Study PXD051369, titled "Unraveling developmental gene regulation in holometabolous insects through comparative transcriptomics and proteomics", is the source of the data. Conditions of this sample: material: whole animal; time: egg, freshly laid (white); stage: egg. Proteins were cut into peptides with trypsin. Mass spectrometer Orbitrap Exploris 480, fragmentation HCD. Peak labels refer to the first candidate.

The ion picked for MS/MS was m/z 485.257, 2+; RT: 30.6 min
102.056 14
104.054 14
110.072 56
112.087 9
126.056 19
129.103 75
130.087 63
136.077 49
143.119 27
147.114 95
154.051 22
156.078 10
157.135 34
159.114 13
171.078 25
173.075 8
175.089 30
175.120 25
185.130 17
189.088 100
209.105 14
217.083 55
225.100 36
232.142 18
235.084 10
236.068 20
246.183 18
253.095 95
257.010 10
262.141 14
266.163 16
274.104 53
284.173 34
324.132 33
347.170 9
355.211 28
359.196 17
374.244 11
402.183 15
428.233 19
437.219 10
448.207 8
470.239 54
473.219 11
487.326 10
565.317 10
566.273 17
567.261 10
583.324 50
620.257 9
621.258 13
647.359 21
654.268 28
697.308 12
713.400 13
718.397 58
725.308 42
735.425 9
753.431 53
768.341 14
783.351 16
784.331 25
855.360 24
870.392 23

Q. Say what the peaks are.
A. 102.06 imm(E), 110.07 imm(H), 129.10 y1-H2O, 130.09 y1-NH3, 147.11 y1, 189.09 a2, 217.08 b2, 266.16 y2-H2O, 274.10 b3, 284.17 y2, 324.13 int N(deam)AH, 355.21 y3, 437.22 int IN(deam)AH, 470.24 y4, 583.32 y5, 753.43 y7

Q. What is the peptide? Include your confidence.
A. SEGIIN(deam)AHK
Reliability: 99%
Other contenders: none close

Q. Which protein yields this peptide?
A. Ubiquitin carboxyl-terminal hydrolase (101746072, E5EVW1), residues 140 to 148.

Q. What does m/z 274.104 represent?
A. Peak m/z 274.104 -> b3: the first 3 residues (SEG), charge 1+.

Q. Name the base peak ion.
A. mz=189.088; ion=a2; description=the first 2 residues (SE), charge 1+, minus CO